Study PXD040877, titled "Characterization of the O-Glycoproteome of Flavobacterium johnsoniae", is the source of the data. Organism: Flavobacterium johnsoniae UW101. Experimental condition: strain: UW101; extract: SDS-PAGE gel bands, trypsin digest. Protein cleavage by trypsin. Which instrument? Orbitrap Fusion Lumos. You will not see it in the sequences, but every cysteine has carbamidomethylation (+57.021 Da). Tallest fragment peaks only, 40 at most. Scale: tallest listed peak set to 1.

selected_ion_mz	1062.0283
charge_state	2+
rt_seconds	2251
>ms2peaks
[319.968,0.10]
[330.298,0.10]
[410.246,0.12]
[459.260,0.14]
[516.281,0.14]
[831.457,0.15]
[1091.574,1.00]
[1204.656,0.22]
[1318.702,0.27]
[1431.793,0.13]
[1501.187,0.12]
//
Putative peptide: SSSAETEINLPYVTATASGPK [0.90]
PTMs: none | Calculated monoisotopic mass: 2122.0430 Da | Bond coverage: 6 of 20 | Species: Flavobacterium johnsoniae
Assignments:
mz,ion
459.260,y5
831.457,y9
1091.574,y11 +PY
1204.656,y12 +L
1318.702,y13 +N
1431.793,y14 +I